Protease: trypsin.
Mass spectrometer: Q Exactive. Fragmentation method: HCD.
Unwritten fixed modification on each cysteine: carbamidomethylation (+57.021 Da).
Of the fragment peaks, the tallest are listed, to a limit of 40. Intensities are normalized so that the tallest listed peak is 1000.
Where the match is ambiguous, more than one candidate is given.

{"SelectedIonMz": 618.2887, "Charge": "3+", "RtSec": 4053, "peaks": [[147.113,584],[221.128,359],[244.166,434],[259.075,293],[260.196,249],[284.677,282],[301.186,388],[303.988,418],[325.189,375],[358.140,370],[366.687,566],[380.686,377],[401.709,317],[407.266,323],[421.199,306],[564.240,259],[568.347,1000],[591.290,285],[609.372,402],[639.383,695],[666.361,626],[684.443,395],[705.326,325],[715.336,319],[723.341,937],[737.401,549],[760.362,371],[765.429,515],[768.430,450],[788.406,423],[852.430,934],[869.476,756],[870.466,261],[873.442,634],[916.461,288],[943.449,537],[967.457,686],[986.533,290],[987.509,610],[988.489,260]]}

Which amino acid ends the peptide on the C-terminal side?
K, lysine.

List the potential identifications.
PVHSSTNYDDAMQFLK - 99%

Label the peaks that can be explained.
723.341 → b7
852.430 → y7
967.457 → y8
666.361 → y5
147.113 → y1
737.401 → y6
705.326 → b7-H2O
407.266 → y3
591.290 → b6-H2O
260.196 → y2

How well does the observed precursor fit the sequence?
Calc. m/z 618.2893, error -1.0 ppm.

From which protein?
Zinc finger protein 148 (ZNF148, Q3Y4E1), residues 457 to 472.

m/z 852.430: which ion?
m/z 852.430 is due to y7, that is, the last 7 residues (DAMQFLK), charge 1+.